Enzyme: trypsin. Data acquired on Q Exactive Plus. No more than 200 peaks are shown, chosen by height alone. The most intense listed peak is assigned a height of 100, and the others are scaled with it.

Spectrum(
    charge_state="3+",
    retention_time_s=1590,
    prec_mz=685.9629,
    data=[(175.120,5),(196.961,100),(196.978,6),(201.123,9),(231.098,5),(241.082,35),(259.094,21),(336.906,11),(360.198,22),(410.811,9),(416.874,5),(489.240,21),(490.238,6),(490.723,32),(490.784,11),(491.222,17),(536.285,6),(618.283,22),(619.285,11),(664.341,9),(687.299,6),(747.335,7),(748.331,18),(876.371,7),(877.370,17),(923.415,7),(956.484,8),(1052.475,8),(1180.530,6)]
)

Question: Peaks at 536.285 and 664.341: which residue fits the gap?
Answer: Spacing 128.056 -> glutamine (Q), residue mass 128.059.

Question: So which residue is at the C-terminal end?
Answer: Arginine, i.e. R.

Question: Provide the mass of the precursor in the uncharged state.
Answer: A neutral mass of 2054.867 Da follows from (m/z − 1.00728) × 3.

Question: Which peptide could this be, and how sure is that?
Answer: DLVHAQEEEEEEEEGQR
Certainty: 99%

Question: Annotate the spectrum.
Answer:
175.120 y1 +R
360.198 y3 +GQ
489.240 y4 +E
618.283 y5 +E
747.335 y6 +E
876.371 y7 +E
536.285 b5
664.341 b6 +Q
1180.530 b10
877.370 b15++
201.123 a2
619.285 y5 isotope

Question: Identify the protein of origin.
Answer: NSFL1 cofactor p47 (nsfl1c.L, Q7ZYT4), residues 77 to 93 (shared; other genes: 1).

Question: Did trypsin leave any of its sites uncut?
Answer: The peptide contains none.

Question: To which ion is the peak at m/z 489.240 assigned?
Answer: The peak at m/z 489.240 comes from y4, that is, the last 4 residues (EGQR), charge 1+.